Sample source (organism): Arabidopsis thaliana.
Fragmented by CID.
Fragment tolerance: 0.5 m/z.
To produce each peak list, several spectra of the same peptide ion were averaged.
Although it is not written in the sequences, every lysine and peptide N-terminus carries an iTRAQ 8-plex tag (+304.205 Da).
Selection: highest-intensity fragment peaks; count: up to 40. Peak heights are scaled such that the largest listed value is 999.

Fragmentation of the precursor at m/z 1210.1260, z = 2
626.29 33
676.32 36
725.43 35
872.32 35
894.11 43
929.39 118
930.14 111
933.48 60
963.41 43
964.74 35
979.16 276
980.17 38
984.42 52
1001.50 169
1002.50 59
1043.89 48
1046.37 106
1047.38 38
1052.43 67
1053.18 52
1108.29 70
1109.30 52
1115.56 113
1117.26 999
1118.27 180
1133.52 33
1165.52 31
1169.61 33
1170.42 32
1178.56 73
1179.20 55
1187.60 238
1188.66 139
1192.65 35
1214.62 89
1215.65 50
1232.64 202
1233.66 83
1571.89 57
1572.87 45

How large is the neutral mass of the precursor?
Subtract 1.00728 from the m/z and multiply the result by 2: 2418.237 Da.

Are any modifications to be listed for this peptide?
No modifications to list.

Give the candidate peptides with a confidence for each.
AYHEQLSVPEITNAVFEPA, almost certain

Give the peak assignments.
1117.26 [b17++], 979.16 [b15++], 1187.60 [y11], 1232.64 [b8], 1188.66 [y11 isotope], 929.39 [b14++], 1115.56 [b7-H2O], 1046.37 [b6], 1214.62 [b8-H2O], 1233.66 [b8 isotope], 933.48 [b5], 1571.89 [b11], 1572.87 [b11 isotope], 1047.38 [b6 isotope], 676.32 [b3], 1169.61 [y11-H2O], 1133.52 [b7]

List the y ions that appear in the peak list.
y11.

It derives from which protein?
Tubulin alpha-5 chain (TUBA5, B9DHQ0), residues 281 to 299 (shared; other genes: 1).

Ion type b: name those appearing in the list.
b3, b5, b6, b7, b8, b11, b14, b15 and b17.